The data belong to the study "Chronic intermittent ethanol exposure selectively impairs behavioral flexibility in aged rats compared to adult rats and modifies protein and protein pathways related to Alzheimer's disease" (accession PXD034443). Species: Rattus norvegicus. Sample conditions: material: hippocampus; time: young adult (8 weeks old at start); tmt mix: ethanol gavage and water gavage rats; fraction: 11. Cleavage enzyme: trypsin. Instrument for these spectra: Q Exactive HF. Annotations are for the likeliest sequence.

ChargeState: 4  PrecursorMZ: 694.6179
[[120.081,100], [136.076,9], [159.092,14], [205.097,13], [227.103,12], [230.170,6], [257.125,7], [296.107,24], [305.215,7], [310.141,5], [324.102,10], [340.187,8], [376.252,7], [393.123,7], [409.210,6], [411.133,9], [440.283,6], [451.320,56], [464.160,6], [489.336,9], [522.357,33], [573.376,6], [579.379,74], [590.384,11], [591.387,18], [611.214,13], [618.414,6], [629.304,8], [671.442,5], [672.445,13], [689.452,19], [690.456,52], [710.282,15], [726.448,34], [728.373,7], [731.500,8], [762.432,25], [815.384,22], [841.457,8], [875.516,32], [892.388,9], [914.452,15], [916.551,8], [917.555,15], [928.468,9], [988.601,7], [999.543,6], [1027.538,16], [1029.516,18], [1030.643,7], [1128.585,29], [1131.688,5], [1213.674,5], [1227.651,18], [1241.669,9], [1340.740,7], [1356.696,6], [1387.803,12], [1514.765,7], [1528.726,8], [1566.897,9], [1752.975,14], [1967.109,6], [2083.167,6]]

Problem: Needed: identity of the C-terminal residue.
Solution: K, that is, lysine.

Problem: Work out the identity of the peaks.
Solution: imm(F) (120.08), imm(Y) (136.08), imm(W) (159.09), internal FG (205.10), a2 (296.11), cleaved tag (305.22), internal PPD (310.14), b2 (324.10), b3-H2O (393.12), internal PPDV (409.21), b3 (411.13), y1 (451.32), b4-H2O (464.16), y2 (522.36), y3 (579.38), b5 (611.21), b6 (710.28), y4 (726.45), b8-H2O (892.39), b12 (1528.73), y11 (1566.90), y12 (1752.98), y14 (1967.11)

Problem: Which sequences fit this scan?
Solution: C[+57.0215]YSAEVVTLWYRPPDVLFGAK[+304.2071]
Confidence in the match: 99%
Close rivals: none